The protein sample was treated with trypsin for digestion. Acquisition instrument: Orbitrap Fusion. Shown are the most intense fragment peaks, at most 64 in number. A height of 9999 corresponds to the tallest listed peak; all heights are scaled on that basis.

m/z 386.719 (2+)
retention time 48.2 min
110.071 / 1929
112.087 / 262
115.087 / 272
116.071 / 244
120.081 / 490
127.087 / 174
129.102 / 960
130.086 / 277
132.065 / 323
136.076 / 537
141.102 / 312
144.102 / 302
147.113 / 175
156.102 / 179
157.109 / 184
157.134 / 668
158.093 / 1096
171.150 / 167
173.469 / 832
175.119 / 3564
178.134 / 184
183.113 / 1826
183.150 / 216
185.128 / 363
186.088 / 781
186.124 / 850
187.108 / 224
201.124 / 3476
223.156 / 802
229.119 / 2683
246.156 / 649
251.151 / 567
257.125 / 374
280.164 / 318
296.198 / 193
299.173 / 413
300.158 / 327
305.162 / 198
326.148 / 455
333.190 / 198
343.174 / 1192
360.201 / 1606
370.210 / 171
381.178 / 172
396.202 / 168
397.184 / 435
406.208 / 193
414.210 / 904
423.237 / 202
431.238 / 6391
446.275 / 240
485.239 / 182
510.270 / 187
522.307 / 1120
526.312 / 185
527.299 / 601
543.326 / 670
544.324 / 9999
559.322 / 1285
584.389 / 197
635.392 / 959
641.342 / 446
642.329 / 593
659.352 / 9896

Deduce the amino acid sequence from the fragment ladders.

Precursor at m/z 386.719 and 2+, hence neutral mass 771.423 Da.

The y series is read from the C-terminus and starts from water plus a proton (19.018):
y1 175.119: +156.101 = R
y2 246.156: +71.037 = A
y3 360.201: +114.045 = N
y4 431.238: +71.037 = A
y5 544.324: +113.086 = L/I
y6 659.352: +115.028 = D
Final y -> MH+: 113.08 = L/I

The matched peptide reads IDIANAR and has a calculated mass of 771.424 Da. The steps do not tell L from I, so the letters chosen there are not shown by the ladders.

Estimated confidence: 99%
Explained peaks:
  544.32 y5+
  659.35 y6+
  431.24 y4+
  175.12 y1+
  201.12 a2+
  229.12 b2+
  360.20 y3+
  343.17 y3-NH3+
  158.09 y1-NH3+
  414.21 y4-NH3+
  186.09 int(AN)
  157.13 int(IA-CO)
  246.16 y2+
  527.30 y5-NH3+
  642.33 y6-NH3+
  641.34 y6-H2O+
  299.17 int(IAN)
  257.13 int(ANA)
  185.13 int(IA)
  300.16 int(DIA)
  112.09 immonium R-NH3
  157.11 y1-H2O+
  370.21 int(IANA)